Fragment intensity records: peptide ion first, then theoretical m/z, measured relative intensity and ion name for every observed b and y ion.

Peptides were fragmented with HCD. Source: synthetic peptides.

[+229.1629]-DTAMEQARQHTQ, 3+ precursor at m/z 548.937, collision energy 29
1) 147.076  55% y1
2) 248.124  40% y2
3) 345.197  10% b1
4) 434.723  5% y7++
5) 566.785  15% b8++
6) 630.814  30% b9++
7) 648.322  15% b4
8) 699.343  100% b10++
9) 740.380  10% y6
10) 749.867  60% b11++
11) 777.365  10% b5

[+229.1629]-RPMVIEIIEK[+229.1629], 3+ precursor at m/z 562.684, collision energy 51
1) 193.639  8% b1++
2) 242.166  8% b2++
3) 307.686  46% b3++
4) 357.220  38% b4++
5) 376.276  100% y1
6) 386.271  65% b1
7) 413.762  31% b5++
8) 478.283  46% b6++
9) 483.324  8% b2
10) 487.310  15% y6++
11) 505.318  94% y2
12) 534.826  4% b7++
13) 614.365  35% b3
14) 618.402  42% y3
15) 713.433  40% b4
16) 731.486  8% y4
17) 826.517  15% b5
18) 860.529  4% y5
19) 955.560  44% b6
20) 1068.644  4% b7

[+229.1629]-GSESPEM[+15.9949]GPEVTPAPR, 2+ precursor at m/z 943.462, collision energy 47
1) 175.119  29% y1
2) 272.172  40% y2
3) 287.192  39% b1
4) 343.209  6% y3
5) 374.224  52% b2
6) 440.262  85% y4
7) 503.266  100% b3
8) 541.309  15% y5
9) 590.298  87% b4
10) 640.378  31% y6
11) 687.351  5% b5
12) 692.332  5% y13++
13) 769.420  3% y7
14) 816.394  48% b6
15) 866.473  13% y8
16) 923.495  29% y9
17) 963.429  2% b7
18) 1020.451  3% b8

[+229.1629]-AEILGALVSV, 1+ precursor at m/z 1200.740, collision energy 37
1) 205.118  1% y2
2) 301.207  18% b1
3) 430.250  100% b2
4) 543.334  58% b3
5) 656.418  33% b4
6) 713.440  58% b5
7) 784.477  56% b6
8) 897.561  20% b7
9) 996.629  4% b8

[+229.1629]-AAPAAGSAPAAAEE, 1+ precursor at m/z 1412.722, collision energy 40
1) 277.103  2% y2
2) 301.207  94% b1
3) 372.244  100% b2
4) 469.297  13% b3
5) 540.334  35% b4
6) 587.267  4% y6
7) 611.371  18% b5
8) 668.393  21% b6
9) 755.425  28% b7
10) 826.462  8% b8
11) 994.552  2% b10

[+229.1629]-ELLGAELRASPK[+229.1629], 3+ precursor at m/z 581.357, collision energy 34
1) 237.168  4% y2++
2) 280.684  1% y3++
3) 359.213  11% b1
4) 376.276  5% y1
5) 394.253  2% y5++
6) 450.795  100% y6++
7) 472.297  9% b2
8) 473.328  19% y2
9) 556.337  14% b8++
10) 560.361  9% y3
11) 579.346  9% y9++
12) 585.381  9% b3
13) 591.856  2% b9++
14) 631.398  14% y4
15) 635.372  3% b10++
16) 635.888  9% y10++
17) 642.402  7% b4
18) 692.430  14% y11++
19) 713.440  11% b5
20) 842.482  28% b6
21) 955.566  2% b7

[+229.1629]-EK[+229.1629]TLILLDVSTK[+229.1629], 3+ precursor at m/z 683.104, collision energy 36
1) 358.739  3% b2++
2) 359.213  3% b1
3) 376.276  16% y1
4) 409.263  13% b3++
5) 465.805  65% b4++
6) 477.323  21% y2
7) 522.347  92% b5++
8) 564.355  57% y3
9) 578.889  88% b6++
10) 635.431  29% b7++
11) 663.424  38% y4
12) 692.944  100% b8++
13) 716.471  1% b2
14) 742.479  14% b9++
15) 778.451  49% y5
16) 785.995  6% b10++
17) 817.518  3% b3
18) 836.518  1% b11++
19) 845.050  3% y11++
20) 891.535  30% y6
21) 930.602  8% b4
22) 1004.619  21% y7
23) 1043.687  9% b5
24) 1117.703  7% y8
25) 1156.771  6% b6
26) 1230.787  3% y9
27) 1269.855  2% b7
28) 1384.882  5% b8

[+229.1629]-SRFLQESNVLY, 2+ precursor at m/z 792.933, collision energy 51
1) 182.081  53% y1
2) 295.165  12% y2
3) 317.202  76% b1
4) 473.303  82% b2
5) 495.782  100% b6++
6) 539.298  29% b7++
7) 596.320  29% b8++
8) 620.372  29% b3
9) 733.456  88% b4
10) 861.514  41% b5
11) 990.557  35% b6
12) 1077.589  12% b7
13) 1191.632  24% b8

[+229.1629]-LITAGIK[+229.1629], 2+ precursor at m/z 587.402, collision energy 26
1) 343.254  82% b1
2) 376.276  52% y1
3) 456.338  86% b2
4) 489.360  11% y2
5) 546.381  50% y3
6) 557.386  32% b3
7) 617.418  41% y4
8) 628.423  25% b4
9) 685.445  18% b5
10) 718.466  100% y5
11) 798.529  29% b6
12) 831.550  96% y6

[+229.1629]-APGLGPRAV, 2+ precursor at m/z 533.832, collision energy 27
1) 118.086  1% y1
2) 189.123  7% y2
3) 301.207  100% b1
4) 383.732  4% y8++
5) 439.774  41% b7++
6) 442.277  3% y4
7) 455.282  4% b3
8) 475.293  16% b8++
9) 499.299  6% y5
10) 568.366  21% b4
11) 625.387  22% b5
12) 669.404  4% y7
13) 766.457  76% y8

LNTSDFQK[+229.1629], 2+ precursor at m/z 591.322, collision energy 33
1) 228.134  60% b2
2) 329.182  13% b3
3) 376.276  98% y1
4) 477.758  4% y6++
5) 504.334  100% y2
6) 531.241  4% b5
7) 651.403  87% y3
8) 766.430  71% y4
9) 853.462  72% y5
10) 954.509  58% y6